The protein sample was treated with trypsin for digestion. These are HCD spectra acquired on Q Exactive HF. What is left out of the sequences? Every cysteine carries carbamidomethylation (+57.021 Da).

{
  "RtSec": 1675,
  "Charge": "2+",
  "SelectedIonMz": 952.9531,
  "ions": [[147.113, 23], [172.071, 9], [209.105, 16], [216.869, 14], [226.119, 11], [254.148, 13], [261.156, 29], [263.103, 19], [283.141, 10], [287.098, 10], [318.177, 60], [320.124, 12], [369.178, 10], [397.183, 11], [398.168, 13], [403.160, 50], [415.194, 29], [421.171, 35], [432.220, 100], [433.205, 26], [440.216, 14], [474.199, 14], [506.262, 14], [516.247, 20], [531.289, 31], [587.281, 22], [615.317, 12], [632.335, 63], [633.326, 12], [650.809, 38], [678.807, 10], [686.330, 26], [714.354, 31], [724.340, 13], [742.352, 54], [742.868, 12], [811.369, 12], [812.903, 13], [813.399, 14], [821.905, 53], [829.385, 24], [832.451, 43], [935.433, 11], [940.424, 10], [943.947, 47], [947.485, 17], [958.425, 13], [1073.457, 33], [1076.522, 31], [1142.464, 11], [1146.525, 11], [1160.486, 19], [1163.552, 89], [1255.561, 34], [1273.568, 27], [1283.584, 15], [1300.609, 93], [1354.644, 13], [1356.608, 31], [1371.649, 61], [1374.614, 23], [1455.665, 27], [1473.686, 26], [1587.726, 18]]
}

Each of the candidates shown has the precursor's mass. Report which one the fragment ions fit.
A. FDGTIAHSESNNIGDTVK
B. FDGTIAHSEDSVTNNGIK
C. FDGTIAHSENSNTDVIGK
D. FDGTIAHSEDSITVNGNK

D
b and y ion matches: 17 for A, 19 for B, 18 for C and 28 for D.

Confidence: 0.99
Peak identities:
ion	m/z
y1	147.113
y2	261.156
y3	318.177
y4	432.220
y5	531.289
y6	632.335
y8	832.451
y9	947.485
y10	1076.522
y11	1163.552
y12	1300.609
y12^2	650.809
y13	1371.649
y13^2	686.330
y14^2	742.868
y16^2	821.905
b2	263.103
b3	320.124
b4	421.171
b7	742.352
b8	829.385
b9	958.425
b10	1073.457
b11	1160.486
b12	1273.568
b13	1374.614
b14	1473.686
b15	1587.726
y4-NH3	415.194
y11-NH3	1146.525
y12-NH3	1283.584
y16-H2O^2	812.903
y16-NH3^2	813.399
b4-H2O	403.160
b5-H2O	516.247
b6-H2O	587.281
b7-H2O	724.340
b8-H2O	811.369
b9-H2O	940.424
b11-H2O	1142.464
b12-H2O	1255.561
b13-H2O	1356.608
b13-H2O^2	678.807
b14-H2O	1455.665
a7	714.354
parent-H2O^2	943.947
internal-NG	172.071
internal-AH	209.105